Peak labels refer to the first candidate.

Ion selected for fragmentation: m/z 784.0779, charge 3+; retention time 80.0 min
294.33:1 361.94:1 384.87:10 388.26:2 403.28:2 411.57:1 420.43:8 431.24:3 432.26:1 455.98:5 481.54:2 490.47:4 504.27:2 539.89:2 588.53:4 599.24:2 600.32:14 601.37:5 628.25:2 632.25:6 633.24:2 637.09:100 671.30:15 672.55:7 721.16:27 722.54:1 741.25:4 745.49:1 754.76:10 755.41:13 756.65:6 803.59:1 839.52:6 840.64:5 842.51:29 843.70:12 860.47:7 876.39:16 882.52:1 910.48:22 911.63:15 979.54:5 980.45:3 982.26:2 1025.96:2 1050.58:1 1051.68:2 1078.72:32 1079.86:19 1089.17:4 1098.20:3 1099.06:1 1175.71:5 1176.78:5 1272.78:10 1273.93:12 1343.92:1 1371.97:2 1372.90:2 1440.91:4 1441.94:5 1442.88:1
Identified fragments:
ion	m/z
b6 2+	384.87
y8 2+	490.47
b4	600.32
b4 iso1	601.37
y5	632.25
y5 iso1	633.24
y11 2+ or b12 2+	637.09
b5	671.30
y12 2+	672.55
y13 2+	721.16
b14 2+	755.41
b7	839.52
y7	842.51
y7 iso1	843.70
y17 2+	876.39
b8	910.48
b8 iso1	911.63
y19 2+	982.26
y20 2+	1025.96
y9 or b10	1078.72
y11 or b12	1272.78
y13	1440.91
Top candidate: [TMT6plex]-ASPDAPAAPAPPVHPLPC[Carbamidomethyl]AER [0.99]
Modified residues: a TMT 6/10/11-plex tag on the N-terminus and carbamidomethylation on C18; Calculated monoisotopic mass: 2349.2102 Da; Precursor mass error: +0.7 ppm; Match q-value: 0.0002; Protein's organism: Paratrimastix pyriformis; Residues whose order the peaks leave open: P3-D4, A10-V13, P15-L16, P17-R21

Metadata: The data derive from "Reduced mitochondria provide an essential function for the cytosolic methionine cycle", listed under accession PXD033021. The origin of the sample is Paratrimastix pyriformis. Experimental condition: material: cells; tmt channels: differential centrifugation subcellular fractions (LOPIT). Cleaved with trypsin. Measured on Orbitrap Fusion (CID). Low-resolution MS/MS; allow 0.5 m/z on fragment masses.